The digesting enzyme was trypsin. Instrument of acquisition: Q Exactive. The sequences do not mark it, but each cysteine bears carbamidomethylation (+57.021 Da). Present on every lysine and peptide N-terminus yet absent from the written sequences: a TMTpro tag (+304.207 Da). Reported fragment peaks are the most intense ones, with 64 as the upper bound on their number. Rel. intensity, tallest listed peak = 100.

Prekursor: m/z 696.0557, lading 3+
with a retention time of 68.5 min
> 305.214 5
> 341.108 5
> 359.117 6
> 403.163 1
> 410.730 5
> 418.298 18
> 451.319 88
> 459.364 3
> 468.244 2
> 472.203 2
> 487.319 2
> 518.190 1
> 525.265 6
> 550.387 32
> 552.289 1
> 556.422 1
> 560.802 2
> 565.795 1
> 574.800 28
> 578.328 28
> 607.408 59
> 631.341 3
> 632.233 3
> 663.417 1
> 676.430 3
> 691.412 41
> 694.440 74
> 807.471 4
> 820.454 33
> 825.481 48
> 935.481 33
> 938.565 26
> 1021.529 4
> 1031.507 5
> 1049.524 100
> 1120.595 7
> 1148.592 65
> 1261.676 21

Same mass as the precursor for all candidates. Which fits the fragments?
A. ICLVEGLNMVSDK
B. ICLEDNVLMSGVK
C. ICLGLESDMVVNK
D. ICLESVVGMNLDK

Choice B, ICLEDNVLMSGVK.

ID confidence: very high
Matched peaks:
- 1049.524: b6
- 451.319: y1
- 694.440: y4
- 1148.592: b7
- 607.408: y3
- 825.481: y5
- 691.412: b3
- 935.481: b5
- 820.454: b4
- 550.387: y2
- 578.328: b2
- 938.565: y6
- 1261.676: b8
- 418.298: b1
- 1120.595: a7
- 359.117: int EDN
- 341.108: int EDN-H2O
- 305.214: cleaved tag
- 1031.507: b6-H2O
- 807.471: y5-H2O
- 1021.529: a6
- 676.430: y4-H2O
- 472.203: int LEDN
- 403.163: int CLE
- 518.190: int CLED
- 663.417: a3